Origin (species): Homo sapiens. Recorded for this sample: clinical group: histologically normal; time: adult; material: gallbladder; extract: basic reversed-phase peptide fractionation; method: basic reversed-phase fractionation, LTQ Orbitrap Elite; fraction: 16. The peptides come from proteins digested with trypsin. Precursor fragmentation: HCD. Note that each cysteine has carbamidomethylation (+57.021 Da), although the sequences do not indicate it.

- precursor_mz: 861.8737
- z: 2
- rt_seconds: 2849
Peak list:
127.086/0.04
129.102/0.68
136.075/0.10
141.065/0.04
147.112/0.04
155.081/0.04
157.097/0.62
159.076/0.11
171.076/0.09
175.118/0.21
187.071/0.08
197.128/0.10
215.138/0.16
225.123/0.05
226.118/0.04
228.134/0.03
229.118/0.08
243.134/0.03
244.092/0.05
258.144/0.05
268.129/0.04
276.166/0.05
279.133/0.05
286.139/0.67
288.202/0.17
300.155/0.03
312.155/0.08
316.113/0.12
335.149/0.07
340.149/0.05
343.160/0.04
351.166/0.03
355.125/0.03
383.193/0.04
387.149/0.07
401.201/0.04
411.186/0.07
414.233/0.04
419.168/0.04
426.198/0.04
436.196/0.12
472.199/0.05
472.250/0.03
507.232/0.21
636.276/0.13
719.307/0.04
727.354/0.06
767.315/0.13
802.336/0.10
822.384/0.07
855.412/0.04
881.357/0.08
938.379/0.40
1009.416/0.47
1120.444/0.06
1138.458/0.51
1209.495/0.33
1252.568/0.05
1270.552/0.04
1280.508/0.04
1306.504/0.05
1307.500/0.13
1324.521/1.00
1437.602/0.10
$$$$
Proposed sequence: GVEIN[+0.9840]AEAGNMEATCR
P(correct): 0.99
Alternatives: none
Modified residues: deamidation on N5
Calculated monoisotopic mass: 1721.7349 Da
Share of listed intensity explained: 80%
Protein: Delta-sarcoglycan (SGCD, Q92629)
Taxon: Homo sapiens
Residues whose order the peaks leave open: G1-V2
Explained peaks:
1324.521 y12
129.102 a2
286.139 b3
157.097 b2
1138.458 y10
1009.416 y9
938.379 y8
1209.495 y11
507.232 y4
175.118 y1
215.138 internal-EI-CO
767.315 y6
636.276 y5
1307.500 y12-NH3
436.196 y3
316.113 internal-N[+0.9840]AE
159.076 internal-N[+0.9840]A-CO
1437.602 y13
229.118 internal-VE
881.357 y7
187.071 internal-N[+0.9840]A
335.149 y2
387.149 internal-N[+0.9840]AEA
1120.444 y10-H2O
258.144 a3
1306.504 y12-H2O
225.123 internal-EI-H2O
719.307 y13 2+
419.168 y3-NH3
268.129 b3-H2O
300.155 internal-IN[+0.9840]A
243.134 internal-EI